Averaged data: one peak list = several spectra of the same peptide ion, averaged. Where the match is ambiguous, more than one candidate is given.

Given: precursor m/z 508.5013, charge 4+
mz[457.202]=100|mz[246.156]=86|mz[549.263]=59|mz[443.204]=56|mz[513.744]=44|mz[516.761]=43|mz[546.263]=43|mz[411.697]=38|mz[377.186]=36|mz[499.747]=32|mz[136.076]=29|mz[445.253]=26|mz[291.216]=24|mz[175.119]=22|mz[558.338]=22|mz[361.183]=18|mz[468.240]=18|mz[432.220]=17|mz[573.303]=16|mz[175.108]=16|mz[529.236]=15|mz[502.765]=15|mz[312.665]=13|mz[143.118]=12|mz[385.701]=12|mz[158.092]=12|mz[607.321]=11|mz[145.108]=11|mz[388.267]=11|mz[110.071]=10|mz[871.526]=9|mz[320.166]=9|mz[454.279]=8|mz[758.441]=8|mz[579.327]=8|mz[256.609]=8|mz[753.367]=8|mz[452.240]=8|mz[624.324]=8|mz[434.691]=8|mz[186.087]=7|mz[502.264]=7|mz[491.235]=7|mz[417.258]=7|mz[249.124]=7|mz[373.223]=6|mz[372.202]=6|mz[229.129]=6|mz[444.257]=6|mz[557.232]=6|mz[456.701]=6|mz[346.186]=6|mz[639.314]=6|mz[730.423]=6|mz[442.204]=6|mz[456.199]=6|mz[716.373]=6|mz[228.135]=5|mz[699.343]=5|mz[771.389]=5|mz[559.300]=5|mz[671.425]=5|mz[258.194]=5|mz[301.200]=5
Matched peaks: 110.071 [Imm-H] | 145.108 [cleaved tag] | 158.092 [y1-17] | 175.119 [y1] | 186.087 [internal-NA] | 228.135 [internal-LN] | 229.129 [y2-17] | 246.156 [y2] | 258.194 [b1] | 320.166 [b4(2+)] | 361.183 [y3] | 373.223 [b2] | 377.186 [b5(2+)] | 432.220 [y4] | 457.202 [b6(2+)] | 502.264 [b3] | 513.744 [b7(2+)] | 529.236 [y5-17] | 546.263 [y5] | 549.263 [b8(2+)] | 699.343 [y7-17] | 716.373 [y7] | 753.367 [b5]
Best candidate: (+144.10)-LDEHNC(+57.02)LAFAGLNADAR
Match confidence: secure, 99%
Monoisotopic mass: 2029.9762 Da
Order not shown by the fragments: F9-A10, G11-L12

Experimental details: The sample derives from Plasmodium falciparum. Which fragmentation method? HCD.